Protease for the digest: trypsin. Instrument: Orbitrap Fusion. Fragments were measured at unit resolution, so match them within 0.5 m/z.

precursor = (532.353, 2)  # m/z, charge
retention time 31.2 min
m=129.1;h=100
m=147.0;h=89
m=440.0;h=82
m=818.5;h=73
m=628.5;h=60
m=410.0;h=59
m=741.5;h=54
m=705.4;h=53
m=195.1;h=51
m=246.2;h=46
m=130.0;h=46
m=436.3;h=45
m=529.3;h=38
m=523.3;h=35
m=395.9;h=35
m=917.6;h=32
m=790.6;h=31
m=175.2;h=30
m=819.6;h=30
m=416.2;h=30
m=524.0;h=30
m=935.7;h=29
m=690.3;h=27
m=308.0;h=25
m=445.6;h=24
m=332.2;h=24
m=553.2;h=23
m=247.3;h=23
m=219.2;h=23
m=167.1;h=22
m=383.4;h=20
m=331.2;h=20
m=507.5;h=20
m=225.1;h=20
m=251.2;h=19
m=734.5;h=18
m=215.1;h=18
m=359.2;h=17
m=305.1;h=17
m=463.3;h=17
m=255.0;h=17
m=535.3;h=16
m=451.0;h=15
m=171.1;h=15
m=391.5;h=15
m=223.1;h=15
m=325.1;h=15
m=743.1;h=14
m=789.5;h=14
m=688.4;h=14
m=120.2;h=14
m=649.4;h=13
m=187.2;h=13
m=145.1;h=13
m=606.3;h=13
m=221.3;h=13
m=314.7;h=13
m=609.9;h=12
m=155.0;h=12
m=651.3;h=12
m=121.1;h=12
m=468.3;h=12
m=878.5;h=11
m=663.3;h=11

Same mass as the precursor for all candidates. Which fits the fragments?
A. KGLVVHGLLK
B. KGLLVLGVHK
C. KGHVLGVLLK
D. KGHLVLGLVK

KGHLVLGLVK, choice D. Matched b and y fragment ions: 7 for A, 8 for B, 9 for C and 19 for D.

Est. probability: 0.99
Peak annotations: 147.0 -> y1; 246.2 -> y2; 359.2 -> y3; 416.2 -> y4; 529.3 -> y5; 628.5 -> y6; 314.7 -> y6^2; 741.5 -> y7; 878.5 -> y8; 440.0 -> y8^2; 935.7 -> y9; 468.3 -> y9^2; 436.3 -> b4; 535.3 -> b5; 705.4 -> b7; 818.5 -> b8; 410.0 -> b8^2; 917.6 -> b9; 129.1 -> y1-H2O; 305.1 -> b3-H2O; 688.4 -> b7-NH3; 523.3 -> precursor-H2O^2; 819.6 -> b8 iso1